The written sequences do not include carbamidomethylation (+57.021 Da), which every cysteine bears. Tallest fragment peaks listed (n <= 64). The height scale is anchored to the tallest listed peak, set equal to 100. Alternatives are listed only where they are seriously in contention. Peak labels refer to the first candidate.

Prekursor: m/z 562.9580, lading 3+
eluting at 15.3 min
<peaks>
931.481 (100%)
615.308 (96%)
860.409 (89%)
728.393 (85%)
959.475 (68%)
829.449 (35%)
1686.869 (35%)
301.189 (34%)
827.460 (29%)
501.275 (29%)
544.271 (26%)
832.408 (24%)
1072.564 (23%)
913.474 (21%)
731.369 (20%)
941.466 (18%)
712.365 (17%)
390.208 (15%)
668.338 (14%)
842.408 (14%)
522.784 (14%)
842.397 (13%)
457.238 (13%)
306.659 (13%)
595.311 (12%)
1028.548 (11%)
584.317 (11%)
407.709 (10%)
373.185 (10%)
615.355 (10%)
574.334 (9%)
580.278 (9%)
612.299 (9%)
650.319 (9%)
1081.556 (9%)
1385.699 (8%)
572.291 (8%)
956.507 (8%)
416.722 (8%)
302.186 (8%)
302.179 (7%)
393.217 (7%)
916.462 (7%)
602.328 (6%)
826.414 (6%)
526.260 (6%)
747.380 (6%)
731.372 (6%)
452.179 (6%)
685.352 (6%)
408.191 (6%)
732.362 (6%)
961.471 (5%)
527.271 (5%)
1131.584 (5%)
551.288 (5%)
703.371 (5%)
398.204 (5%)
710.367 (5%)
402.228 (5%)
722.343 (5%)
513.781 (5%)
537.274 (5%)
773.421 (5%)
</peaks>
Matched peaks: 301.189 y3, 544.271 y5, 615.308 y6, 728.393 y7, 827.460 y8, 956.507 y9, 373.185 b3, 501.275 b4, 602.328 b5, 731.369 b6, 860.409 b7, 959.475 b8, 1072.564 b9, 398.204 y4-NH3, 526.260 y5-H2O, 584.317 b5-H2O, 842.397 b7-H2O, 941.466 b8-H2O, 574.334 a5, 703.371 a6, 931.481 a8, 1686.869 precursor
Candidate: SREKTEEVIAENPGK
Posterior probability: 0.99
Mods: none | Formula: C70H119N21O27 | Mass error: -3.7 ppm | Explained intensity: 64% | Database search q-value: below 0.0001 | Protein's organism: Escherichia coli

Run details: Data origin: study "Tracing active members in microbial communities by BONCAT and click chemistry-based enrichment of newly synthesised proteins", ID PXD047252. Species listed for the study: Saccharomyces cerevisiae and Escherichia coli str. K-12 substr. W3110. Recorded for this sample: extract: newly synthesised protein eluate (amino acid-blocked streptavidin beads). The protease here was trypsin. Data were collected on Bruker Daltonics timsTOF series.